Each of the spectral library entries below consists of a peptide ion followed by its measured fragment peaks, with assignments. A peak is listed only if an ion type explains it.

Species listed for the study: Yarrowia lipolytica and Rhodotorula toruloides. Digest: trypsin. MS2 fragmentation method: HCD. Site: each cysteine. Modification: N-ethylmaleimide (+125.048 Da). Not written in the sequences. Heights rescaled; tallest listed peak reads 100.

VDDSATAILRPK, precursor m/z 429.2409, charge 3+
129.101 : 6% "y1-H2O"
145.096 : 6% "int. AT-CO"
147.111 : 6% "y1"
173.091 : 7% "int. AT"
175.070 : 5% "int. DS-CO"
185.055 : 17% "int. DS-H2O"
187.106 : 29% "a2"
203.065 : 16% "int. DS"
215.101 : 23% "b2"
226.154 : 6% "y2-H2O"
231.060 : 20% "int. DD"
244.164 : 44% "y2"
270.191 : 6% "int. LR"
300.081 : 28% "int. DDS-H2O"
313.719 : 9% "y5++"
318.092 : 19% "int. DDS"
330.128 : 7% "b3"
349.238 : 5% "y6++"
375.149 : 5% "int. DSAT"
383.276 : 5% "int. ILR"
389.129 : 7% "int. DDSA"
399.762 : 17% "y7++"
400.265 : 29% "y3"
435.280 : 16% "y8++"
469.791 : 14% "y9-H2O++"
478.797 : 24% "y9++"
513.349 : 97% "y4"
527.305 : 9% "y10-H2O++"
536.310 : 37% "y10++"
584.818 : 21% "y11-H2O++"
593.824 : 72% "y11++"
626.432 : 90% "y5"
697.470 : 100% "y6"
798.517 : 99% "y7"
869.553 : 21% "y8"
956.586 : 12% "y9"
Match confidence: 99%

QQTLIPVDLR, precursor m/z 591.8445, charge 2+
175.117 : 5% "y1"
187.142 : 3% "int. TL-CO"
211.143 : 2% "int. IP"
215.138 : 4% "int. TL"
239.112 : 9% "b2-H2O"
240.096 : 7% "b2-NH3"
257.122 : 7% "b2"
288.201 : 41% "y2"
300.178 : 3% "y5++"
340.161 : 3% "b3-H2O"
341.144 : 23% "b3-NH3"
358.170 : 4% "b3"
453.242 : 3% "b4-H2O"
454.229 : 19% "b4-NH3"
471.251 : 4% "b4"
566.325 : 8% "b5-H2O"
567.315 : 4% "b5-NH3"
582.328 : 2% "y5-NH3"
582.839 : 67% "precursor-H2O++"
599.349 : 100% "y5"
712.433 : 22% "y6"
825.515 : 15% "y7"
877.477 : 11% "b8-H2O"
926.564 : 40% "y8"
Match confidence: 99%